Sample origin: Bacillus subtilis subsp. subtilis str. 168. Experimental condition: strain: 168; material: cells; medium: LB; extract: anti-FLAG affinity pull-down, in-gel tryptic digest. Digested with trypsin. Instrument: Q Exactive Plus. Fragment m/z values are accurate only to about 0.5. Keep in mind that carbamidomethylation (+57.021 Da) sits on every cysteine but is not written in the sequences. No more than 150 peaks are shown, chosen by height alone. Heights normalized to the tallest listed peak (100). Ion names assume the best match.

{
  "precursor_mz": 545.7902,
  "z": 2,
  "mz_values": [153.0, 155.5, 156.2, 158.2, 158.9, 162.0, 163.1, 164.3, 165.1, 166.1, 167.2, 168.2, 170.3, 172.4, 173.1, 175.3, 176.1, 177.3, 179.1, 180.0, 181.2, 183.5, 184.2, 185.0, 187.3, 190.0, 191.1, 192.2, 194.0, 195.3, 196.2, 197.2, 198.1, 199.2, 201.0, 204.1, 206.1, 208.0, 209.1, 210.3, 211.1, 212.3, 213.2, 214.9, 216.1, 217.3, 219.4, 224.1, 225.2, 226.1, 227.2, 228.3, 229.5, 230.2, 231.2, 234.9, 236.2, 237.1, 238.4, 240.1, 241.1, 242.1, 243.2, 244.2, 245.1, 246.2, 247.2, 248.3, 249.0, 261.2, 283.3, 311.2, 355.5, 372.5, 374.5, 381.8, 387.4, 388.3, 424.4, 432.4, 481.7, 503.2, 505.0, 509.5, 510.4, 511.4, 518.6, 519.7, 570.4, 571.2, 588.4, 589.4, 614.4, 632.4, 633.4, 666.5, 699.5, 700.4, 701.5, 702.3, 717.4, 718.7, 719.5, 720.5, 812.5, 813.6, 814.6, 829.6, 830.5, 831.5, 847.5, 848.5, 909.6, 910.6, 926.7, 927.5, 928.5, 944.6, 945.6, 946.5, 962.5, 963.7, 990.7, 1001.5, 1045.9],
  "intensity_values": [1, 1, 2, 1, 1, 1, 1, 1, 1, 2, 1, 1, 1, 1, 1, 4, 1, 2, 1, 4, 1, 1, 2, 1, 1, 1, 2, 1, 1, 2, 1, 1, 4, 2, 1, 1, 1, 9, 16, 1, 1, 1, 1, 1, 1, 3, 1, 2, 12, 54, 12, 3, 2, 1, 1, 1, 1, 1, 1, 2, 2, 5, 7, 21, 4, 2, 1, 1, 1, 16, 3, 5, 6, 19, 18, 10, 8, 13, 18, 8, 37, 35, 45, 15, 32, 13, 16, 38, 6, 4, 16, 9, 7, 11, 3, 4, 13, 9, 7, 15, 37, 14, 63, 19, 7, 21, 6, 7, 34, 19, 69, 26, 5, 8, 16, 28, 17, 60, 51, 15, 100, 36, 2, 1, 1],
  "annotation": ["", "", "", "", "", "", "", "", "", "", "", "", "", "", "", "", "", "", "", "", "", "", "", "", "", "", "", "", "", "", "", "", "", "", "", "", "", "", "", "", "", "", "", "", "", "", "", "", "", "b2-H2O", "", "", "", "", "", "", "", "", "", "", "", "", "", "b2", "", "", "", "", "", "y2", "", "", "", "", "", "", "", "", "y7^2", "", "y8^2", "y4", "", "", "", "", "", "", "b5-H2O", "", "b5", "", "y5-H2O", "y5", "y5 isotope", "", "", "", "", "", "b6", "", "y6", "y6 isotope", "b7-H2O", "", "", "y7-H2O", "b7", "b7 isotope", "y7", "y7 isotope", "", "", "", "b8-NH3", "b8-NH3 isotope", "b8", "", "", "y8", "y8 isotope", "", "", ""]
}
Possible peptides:
1) KDKSEELNK [near certain, 99%]
Modified residues: none
Molecular formula: C45H79N13O18
Matched intensity: 56%
Protein: ATP-dependent RNA helicase DbpA (dbpA, P42305)
Residues: 393-401
Species: Bacillus subtilis